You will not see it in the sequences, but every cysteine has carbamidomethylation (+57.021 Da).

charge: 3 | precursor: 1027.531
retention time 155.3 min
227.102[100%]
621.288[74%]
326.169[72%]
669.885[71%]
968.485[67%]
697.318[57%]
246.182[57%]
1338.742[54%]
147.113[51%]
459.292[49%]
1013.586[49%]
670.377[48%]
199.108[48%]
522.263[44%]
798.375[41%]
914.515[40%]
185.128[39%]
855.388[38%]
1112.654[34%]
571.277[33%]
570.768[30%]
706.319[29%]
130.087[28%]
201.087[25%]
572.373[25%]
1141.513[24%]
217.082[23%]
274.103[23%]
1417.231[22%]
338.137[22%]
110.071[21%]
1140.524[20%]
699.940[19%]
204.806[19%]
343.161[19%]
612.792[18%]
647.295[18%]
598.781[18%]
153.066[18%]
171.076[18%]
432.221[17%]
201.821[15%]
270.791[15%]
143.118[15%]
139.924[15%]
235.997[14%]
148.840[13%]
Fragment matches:
ion	m/z
imm(H)	110.07
y1-NH3	130.09
y1	147.11
b2	185.13
int. EP-CO	199.11
int. AE	201.09
int. DT	217.08
int. EP	227.10
y2	246.18
int. GDT	274.10
b6-H2O^2+	326.17
int. DNL	343.16
y4	459.29
b5	522.26
b11^2+	570.77
y5	572.37
b12^2+	621.29
y12^2+	669.89
b14-H2O^2+	706.32
b7	798.38
b8	855.39
y8	914.52
b9	968.49
y9	1013.59
y10	1112.65
b11	1140.52
y12	1338.74
Potential peptides:
#1 LAAHEFEGLGDTSTLAEPEVVDNLINVVK, probability 99%
Modified residues: none; Formula: C136H218N34O47; Share of listed intensity explained: 73%; Cleavages seen: 15 of 28; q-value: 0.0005; Measured neutral mass: 3079.571 Da

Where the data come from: The digest was prepared with trypsin. Note that the data were acquired on Q Exactive with HCD fragmentation.